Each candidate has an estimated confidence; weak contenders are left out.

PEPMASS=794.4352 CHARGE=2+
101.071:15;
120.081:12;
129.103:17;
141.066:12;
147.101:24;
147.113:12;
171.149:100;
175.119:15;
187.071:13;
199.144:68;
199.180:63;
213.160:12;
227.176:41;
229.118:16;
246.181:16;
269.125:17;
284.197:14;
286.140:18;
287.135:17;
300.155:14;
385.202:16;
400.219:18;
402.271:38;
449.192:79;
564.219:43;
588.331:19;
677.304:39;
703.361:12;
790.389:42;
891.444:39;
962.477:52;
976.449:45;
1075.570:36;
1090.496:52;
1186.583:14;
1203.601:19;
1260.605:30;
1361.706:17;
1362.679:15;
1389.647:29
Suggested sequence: ILGTQLASTDADGVVK (0.99)
Modifications: none
Theoretical neutral mass: 1586.8516 Da
Bond coverage: 10 of 15
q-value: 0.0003
Observed mass: 1586.856 Da
Fragment ions:
- immonium Q, 101.07
- y1-H2O, 129.10
- y1, 147.11
- a2, 199.18
- b2, 227.18
- y2, 246.18
- internal-GTQ-H2O, 269.13
- b3, 284.20
- internal-GTQ, 287.14
- internal-LGTQ, 400.22
- y4, 402.27
- y6, 588.33
- y7, 703.36
- y9, 891.44
- y10, 962.48
- y11, 1075.57
- b12, 1186.58
- y14, 1361.71

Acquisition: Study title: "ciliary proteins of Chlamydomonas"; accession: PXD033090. The sample was taken from Chlamydomonas reinhardtii. The study asks how different transition zone proteins control the protein composition of cilia in Chlamydomonas reinhardtii. Cilia were isolated from wild type and three transition zone mutants (tctn1, cep290, nphp4) and profiled by label-free proteomics. Recorded for this sample: strain: 21gr (CC-1690, mt+); genotype: wild type; material: cilia. Peptides were produced with trypsin as the protease. Acquired on Q Exactive HF with HCD.